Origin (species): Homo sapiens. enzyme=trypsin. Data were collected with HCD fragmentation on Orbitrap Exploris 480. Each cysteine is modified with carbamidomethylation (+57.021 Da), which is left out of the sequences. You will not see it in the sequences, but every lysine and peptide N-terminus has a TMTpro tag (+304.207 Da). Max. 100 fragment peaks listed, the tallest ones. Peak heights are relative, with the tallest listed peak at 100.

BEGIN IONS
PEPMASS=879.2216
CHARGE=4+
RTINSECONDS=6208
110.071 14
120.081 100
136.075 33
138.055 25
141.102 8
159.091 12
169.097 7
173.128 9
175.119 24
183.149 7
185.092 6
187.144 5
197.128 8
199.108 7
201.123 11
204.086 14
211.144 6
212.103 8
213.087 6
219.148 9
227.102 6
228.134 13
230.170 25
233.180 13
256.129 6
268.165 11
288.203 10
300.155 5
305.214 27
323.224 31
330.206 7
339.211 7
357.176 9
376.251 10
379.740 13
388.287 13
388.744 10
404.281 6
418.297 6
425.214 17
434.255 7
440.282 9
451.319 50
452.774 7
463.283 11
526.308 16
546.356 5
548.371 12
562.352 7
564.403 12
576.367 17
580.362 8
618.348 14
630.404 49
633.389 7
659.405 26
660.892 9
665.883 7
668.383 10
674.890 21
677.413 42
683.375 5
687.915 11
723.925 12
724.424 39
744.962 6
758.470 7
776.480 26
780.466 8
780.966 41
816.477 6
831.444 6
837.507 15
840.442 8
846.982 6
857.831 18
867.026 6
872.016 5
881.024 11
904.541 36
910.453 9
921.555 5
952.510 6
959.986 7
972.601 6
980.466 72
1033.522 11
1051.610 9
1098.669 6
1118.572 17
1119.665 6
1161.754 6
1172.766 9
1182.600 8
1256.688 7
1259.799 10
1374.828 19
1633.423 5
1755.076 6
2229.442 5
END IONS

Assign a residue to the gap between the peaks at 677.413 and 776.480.
The spacing comes out at 99.067. That corresponds to valine (V), residue mass 99.068.

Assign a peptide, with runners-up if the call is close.
* SALTVQFVQGIFVEKYDPTIEDSYR (confidence 99%)

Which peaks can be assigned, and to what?
175.12 is y1, 425.21 is y3, 980.47 is y8, 910.45 is y12²⁺, 959.99 is y13²⁺, 1033.52 is y14²⁺, 1118.57 is y16²⁺, 1182.60 is y17²⁺, 463.28 is b2, 576.37 is b3, 677.41 is b4, 776.48 is b5, 904.54 is b6, 1051.61 is b7, 659.41 is b4-H2O, 758.47 is b5-H2O, 1119.67 is b15-H2O²⁺, 548.37 is a3, 840.44 is EKYD internal, 120.08 is imm. F, 136.08 is imm. Y, 305.21 is whole tag

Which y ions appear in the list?
y1, y3, y8, y12, y13, y14, y16 and y17.

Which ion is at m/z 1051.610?
The annotation at m/z 1051.610 is b7, which stands for the first 7 residues (SALTVQF), charge 1+.